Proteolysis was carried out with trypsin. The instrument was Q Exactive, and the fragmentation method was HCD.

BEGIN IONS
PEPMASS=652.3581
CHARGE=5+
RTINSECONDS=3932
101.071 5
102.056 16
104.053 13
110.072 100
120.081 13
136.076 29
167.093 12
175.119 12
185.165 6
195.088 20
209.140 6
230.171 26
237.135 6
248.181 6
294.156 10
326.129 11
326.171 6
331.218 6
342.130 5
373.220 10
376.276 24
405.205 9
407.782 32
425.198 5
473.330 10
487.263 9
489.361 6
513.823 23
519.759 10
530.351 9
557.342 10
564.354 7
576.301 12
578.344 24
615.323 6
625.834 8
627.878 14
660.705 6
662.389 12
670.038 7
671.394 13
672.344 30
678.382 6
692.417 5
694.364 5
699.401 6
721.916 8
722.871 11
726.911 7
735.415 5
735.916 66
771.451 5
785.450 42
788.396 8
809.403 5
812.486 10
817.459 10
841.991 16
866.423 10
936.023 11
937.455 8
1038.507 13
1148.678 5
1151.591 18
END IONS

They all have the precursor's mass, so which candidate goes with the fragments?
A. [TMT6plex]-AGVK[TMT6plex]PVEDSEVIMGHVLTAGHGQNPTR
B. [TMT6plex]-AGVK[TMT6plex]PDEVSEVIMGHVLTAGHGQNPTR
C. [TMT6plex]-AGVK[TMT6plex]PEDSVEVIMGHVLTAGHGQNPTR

B
How many b and y ions match? 25 for A, 27 for B and 25 for C.

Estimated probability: 0.99
Fragment assignments: Imm-H 110.072 | b10++ 735.916 | b11++ 785.450 | b4++ 407.782 | y6 672.344 | whole tag 230.171 | b7++ 578.344 | b6++ 513.823 | internal GH 195.088 | y11 1151.591 | Imm-E 102.056 | b12++ 841.991 | b8++ 627.878 | b9++ 671.394 | y10 1038.507 | Imm-M 104.053 | b9-H2O++ 662.389 | internal GH-CO 167.093 | y11++ 576.301 | y1 175.119 | y14++ 722.871 | internal MGH 326.129 | b14++ 936.023 | internal GHV 294.156 | y3 373.220 | y8 866.423 | y10++ 519.759 | y4 487.263 | y7++ 405.205 | y12++ 625.834 | y9 937.455 | y15++ 788.396 | b15+++ 670.038 | b10-H2O++ 726.911 | internal HV-CO 209.140 | y5 615.323 | internal HV 237.135 | internal MGHV 425.198 | y7 809.403 | internal PDE 342.130 | Imm-Q 101.071 | y13++ 694.364